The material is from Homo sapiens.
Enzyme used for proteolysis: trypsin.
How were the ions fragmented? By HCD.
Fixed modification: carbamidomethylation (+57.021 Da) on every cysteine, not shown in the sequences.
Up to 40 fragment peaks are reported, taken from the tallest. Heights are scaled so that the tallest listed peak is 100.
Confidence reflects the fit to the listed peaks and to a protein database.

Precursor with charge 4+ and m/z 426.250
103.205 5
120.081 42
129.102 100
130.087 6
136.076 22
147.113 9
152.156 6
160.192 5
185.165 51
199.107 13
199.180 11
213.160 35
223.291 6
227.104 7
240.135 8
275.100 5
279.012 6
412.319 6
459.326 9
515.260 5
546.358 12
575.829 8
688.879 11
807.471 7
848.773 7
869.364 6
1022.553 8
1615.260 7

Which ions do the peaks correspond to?
- 147.113: y1
- 459.326: y4
- 546.358: y5
- 807.471: y7
- 1022.553: y9
- 575.829: y10^2+
- 688.879: y12^2+
- 213.160: b2
- 129.102: y1-H2O
- 130.087: y1-NH3
- 185.165: a2
- 120.081: imm(F)

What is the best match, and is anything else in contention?
VIIPEKSQNFSALKK - good

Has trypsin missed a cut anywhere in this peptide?
missed=2; after K6 and K14.

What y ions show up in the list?
y1, y4, y5, y7, y9, y10 and y12.

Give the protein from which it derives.
Carboxypeptidase M (CPM, P14384), residues 376 to 390.

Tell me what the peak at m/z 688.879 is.
Peak at m/z 688.879, assigned y12^2+: the last 12 residues (PEKSQNFSALKK), charge 2+.